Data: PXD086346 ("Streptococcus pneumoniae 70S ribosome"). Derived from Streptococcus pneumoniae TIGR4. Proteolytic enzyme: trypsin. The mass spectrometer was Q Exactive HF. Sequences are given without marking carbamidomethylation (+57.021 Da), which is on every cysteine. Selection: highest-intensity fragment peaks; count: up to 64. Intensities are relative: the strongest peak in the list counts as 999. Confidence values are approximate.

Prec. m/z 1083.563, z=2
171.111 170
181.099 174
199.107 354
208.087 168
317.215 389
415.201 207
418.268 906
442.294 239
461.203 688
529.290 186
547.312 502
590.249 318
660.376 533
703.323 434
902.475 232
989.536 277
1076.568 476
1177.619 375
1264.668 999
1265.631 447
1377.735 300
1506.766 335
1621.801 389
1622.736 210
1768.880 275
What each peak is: 317.215 [y3 +GIK], 418.268 [y4 +T], 547.312 [y5 +E], 660.376 [y6 +L], 989.536 [y9 +SEI], 1076.568 [y10 +S], 1177.619 [y11 +T], 1264.668 [y12 +S], 1377.735 [y13 +L], 1506.766 [y14 +E], 1621.801 [y15 +D], 1768.880 [y16 +F], 902.475 [b8], 529.290 [y5-H2O], 171.111 [internal-GI], 199.107 [internal-PT], 703.323 [internal-PTFDEL]
Hits:
#1 KAPTFDELSTSSEILETGIK, 99%
Chemical formula: C95H156N22O35; Theoretical neutral mass: 2165.1103 Da; Backbone bonds with an ion: 12 of 19; From protein: ATP synthase subunit beta (atpD, Q97PT6); Species: Streptococcus pneumoniae; Measured neutral mass: 2165.111 Da; Order taken from the database: K1-T4, S12-I14, G18-K20